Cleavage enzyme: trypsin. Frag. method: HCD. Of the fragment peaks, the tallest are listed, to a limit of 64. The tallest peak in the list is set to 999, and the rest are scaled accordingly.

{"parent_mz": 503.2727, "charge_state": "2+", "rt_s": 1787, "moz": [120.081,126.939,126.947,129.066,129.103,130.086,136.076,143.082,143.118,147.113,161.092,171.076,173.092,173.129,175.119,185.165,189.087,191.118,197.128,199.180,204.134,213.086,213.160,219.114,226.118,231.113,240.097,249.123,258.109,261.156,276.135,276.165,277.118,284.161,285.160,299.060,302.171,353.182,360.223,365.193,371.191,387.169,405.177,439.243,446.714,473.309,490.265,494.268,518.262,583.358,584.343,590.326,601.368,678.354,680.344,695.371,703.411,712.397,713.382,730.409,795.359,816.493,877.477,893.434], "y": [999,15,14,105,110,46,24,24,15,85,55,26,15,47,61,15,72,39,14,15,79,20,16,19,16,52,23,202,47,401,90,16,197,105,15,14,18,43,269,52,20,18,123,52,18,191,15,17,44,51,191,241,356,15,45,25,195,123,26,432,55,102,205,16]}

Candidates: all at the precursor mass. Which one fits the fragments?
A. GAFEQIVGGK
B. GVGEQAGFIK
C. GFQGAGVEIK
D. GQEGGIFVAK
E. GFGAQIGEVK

A = GAFEQIVGGK. Matched b and y ions stand at 12 for A, 1 for B, 1 for C, 1 for D and 1 for E.

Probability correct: 99%
Matched peaks:
120.081 imm. F
730.409 y7+
261.156 y3+
601.368 y6+
360.223 y4+
877.477 y8+
249.123 internal-FE-CO
277.118 internal-FE
473.309 y5+
584.343 y6-NH3+
405.177 b4+
712.397 y7-H2O+
129.103 y1-H2O+
129.066 b2+
276.135 b3+
147.113 y1+
204.134 y2+
439.243 y8++
258.109 internal-EQ
130.086 y1-NH3+
518.262 internal-FEQI
353.182 internal-EQI-H2O
191.118 internal-AF-CO
713.382 y7-NH3+
240.097 internal-EQ-H2O
371.191 internal-EQI
219.114 internal-AF
387.169 b4-H2O+
494.268 p-H2O++
213.160 internal-IV
185.165 internal-IV-CO